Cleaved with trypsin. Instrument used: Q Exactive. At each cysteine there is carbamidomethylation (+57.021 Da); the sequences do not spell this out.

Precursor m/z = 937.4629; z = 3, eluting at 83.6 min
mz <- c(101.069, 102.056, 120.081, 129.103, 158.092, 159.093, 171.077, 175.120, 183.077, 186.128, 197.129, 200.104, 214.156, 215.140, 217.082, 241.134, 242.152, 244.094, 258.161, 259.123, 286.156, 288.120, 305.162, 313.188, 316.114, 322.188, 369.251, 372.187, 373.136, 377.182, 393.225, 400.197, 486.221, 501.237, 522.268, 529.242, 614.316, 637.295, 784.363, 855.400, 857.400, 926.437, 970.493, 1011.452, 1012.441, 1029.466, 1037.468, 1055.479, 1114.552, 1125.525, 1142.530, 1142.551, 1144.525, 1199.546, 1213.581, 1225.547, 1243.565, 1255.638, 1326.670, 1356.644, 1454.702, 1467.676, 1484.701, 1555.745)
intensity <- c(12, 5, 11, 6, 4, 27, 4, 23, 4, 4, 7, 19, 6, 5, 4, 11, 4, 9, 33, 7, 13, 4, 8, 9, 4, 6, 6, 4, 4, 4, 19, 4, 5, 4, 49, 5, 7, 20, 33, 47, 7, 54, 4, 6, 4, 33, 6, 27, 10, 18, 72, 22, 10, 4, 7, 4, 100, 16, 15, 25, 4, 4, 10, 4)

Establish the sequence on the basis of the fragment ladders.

Precursor neutral mass is 2809.367 Da (m/z 937.4629, charge state 3+).

y series (read from the C-terminus; start 19.018, water plus a proton):
y1 175.120: +156.102 = R
y2 322.188: +147.068 = F
y3 393.225: +71.037 = A
y4 522.268: +129.043 = E
y5 637.295: +115.027 = D
y6 784.363: +147.068 = F
y7 855.400: +71.037 = A
y8 926.437: +71.037 = A
y9 1055.479: +129.042 = E
y11 1243.565: +188.086 = a gap that may be S + T (this step gives no order)
y12 1356.644: +113.079 = L/I
y13 1484.701: +128.057 = Q
y14 1555.745: +71.044 = A
Step from the final y ion to the whole peptide (MH+): 1254.63 = a gap (residues unknown)

We read the b series from the N-terminus, starting from a proton (1.007):
b2 286.156: +285.149 = a gap that may be E + R, or V + W (this step gives no order)
b3 400.197: +114.041 = N
b4 529.242: +129.045 = E
b ion 1029.466: +500.224 = a gap (residues unknown)
b ion 1142.551: +113.085 = L/I
b ion 1255.638: +113.087 = L/I
b ion 1326.670: +71.032 = A

Combined: [285.149]NE[500.224]LLAQL[188.086]EAAFDEAFR. These steps give only the mass of each gap. I and L are not distinguished.

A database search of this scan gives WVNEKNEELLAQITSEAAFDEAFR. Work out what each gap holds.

Gap 285.149 -> WV (285.148)
Gap 500.224 -> KNEE (500.223)
Gap 188.086 -> TS (188.080)
Peptide mass: 2809.356 Da (calculated).

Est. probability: 99%
Fragment annotation: 175.12 is y(1); 322.19 is y(2); 393.23 is y(3); 522.27 is y(4); 637.30 is y(5); 784.36 is y(6); 855.40 is y(7); 926.44 is y(8); 1055.48 is y(9); 1243.57 is y(11); 1356.64 is y(12); 1484.70 is y(13); 1555.75 is y(14); 286.16 is b(2); 400.20 is b(3); 529.24 is b(4); 1029.47 is b(8); 1142.55 is b(9); 1255.64 is b(10); 1326.67 is b(11); 158.09 is y(1)-17; 305.16 is y(2)-17; 1037.47 is y(9)-18; 1225.55 is y(11)-18; 1467.68 is y(13)-17; 1011.45 is b(8)-18; 1012.44 is b(8)-17; 1125.53 is b(9)-17; 258.16 is a(2); 1114.55 is a(9); 197.13 is int(IT-18); 200.10 is int(AQ); 214.16 is int(QI-28); 215.14 is int(IT); 217.08 is int(SE); 242.15 is int(QI); 244.09 is int(NE); 288.12 is int(SEA); 313.19 is int(LAQ); 316.11 is int(DEA); 372.19 is int(NEK); 373.14 is int(NEE); 486.22 is int(NEEL); 101.07 is Imm-Q; 102.06 is Imm-E; 120.08 is Imm-F; 159.09 is Imm-W